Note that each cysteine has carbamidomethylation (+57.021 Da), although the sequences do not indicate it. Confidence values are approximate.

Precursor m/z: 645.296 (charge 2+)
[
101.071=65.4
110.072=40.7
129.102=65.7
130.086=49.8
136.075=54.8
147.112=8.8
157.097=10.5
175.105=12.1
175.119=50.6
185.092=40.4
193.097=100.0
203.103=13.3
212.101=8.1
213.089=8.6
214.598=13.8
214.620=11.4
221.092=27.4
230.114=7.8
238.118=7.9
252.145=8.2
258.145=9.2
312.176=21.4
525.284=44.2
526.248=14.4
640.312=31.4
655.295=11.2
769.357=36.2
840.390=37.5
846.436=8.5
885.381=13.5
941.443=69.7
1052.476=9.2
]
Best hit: GYQTAEDNVHR
Match confidence: 0.99
Mods: none | Chemical formula: C53H80N18O20 | Calculated mass: 1288.5796 Da | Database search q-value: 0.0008 | Residues the ladder does not order: G1-Y2, N8-V9
Marked peaks: 101.071 Q immonium, 110.072 H immonium, 136.075 Y immonium, 175.119 y1, 193.097 a2, 212.101 internal QT-H2O, 221.092 b2, 230.114 internal QT, 312.176 y2, 525.284 y4, 526.248 y9-H2O 2+, 640.312 y5, 769.357 y6, 840.390 y7, 941.443 y8, 1052.476 y9-NH3

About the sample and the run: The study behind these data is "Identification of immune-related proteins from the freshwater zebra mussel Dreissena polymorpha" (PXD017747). Sample source (organism): Dreissena polymorpha. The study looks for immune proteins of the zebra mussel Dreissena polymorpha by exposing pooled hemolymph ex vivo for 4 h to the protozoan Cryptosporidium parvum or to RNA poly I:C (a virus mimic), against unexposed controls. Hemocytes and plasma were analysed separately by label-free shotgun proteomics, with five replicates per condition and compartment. Protease used: trypsin. Mass spectrometer used: Q Exactive HF.